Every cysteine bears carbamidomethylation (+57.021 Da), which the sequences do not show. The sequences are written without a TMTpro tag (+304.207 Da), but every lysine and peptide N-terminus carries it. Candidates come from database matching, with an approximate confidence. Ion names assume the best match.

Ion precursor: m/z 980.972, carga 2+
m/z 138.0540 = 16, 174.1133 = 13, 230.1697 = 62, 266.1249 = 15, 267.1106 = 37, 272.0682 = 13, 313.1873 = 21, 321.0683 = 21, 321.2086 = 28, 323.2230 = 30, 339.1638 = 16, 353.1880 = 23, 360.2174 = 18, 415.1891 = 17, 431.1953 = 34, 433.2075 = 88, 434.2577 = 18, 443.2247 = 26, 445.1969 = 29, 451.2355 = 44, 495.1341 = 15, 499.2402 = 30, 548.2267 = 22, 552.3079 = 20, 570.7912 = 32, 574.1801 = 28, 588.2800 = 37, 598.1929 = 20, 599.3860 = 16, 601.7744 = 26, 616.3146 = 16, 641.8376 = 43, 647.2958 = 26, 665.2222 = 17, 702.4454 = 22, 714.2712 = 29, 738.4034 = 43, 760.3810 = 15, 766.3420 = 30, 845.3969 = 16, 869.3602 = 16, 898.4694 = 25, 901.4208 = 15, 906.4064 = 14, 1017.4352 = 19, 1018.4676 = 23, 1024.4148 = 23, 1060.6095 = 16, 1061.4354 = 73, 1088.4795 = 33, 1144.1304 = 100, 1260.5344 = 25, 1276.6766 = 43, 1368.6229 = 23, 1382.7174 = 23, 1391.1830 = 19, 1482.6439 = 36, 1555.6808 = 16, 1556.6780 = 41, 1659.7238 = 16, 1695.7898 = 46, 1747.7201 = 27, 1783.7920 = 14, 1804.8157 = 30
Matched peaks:
m/z 433.2075: y3
m/z 548.2267: y4
m/z 647.2958: y5
m/z 760.3810: y6
m/z 1555.6808: y12
m/z 1017.4352: b5
m/z 1088.4795: b6
m/z 415.1891: y3-H2O
Proposed peptide: TCCYQALLVDEER
Est. probability: 90%
Chemical formula: C76[13C]7H134N20[15N]2O28S2
Calculated mass: 1959.9355 Da
Explained intensity: 13%
Bonds covered: 7 of 12
From protein: Semaphorin-3B (SEMA3B, Q13214)
Position in protein: 52-64
Organism: Homo sapiens
Precursor neutral mass: 1959.929 Da
Order not fixed by the main ion series: C2-Q5, E11-R13

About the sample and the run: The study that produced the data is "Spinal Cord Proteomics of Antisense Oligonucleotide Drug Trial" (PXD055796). The sample was prepared from Homo sapiens. Urea lysis, LysC/trypsin digestion, HLB desalting, TMT labelling with a pooled internal standard per batch, high-pH reversed-phase offline fractionation, nano C18 180-min gradient, data-dependent HCD MS/MS on Orbitrap Astral. Experimental condition: run type: fraction series; material: spinal cord tissue; extract: high-pH reversed-phase peptide fraction; fraction: 57. Enzymatic digestion was performed using trypsin. How were the spectra acquired? On Orbitrap Astral, using HCD.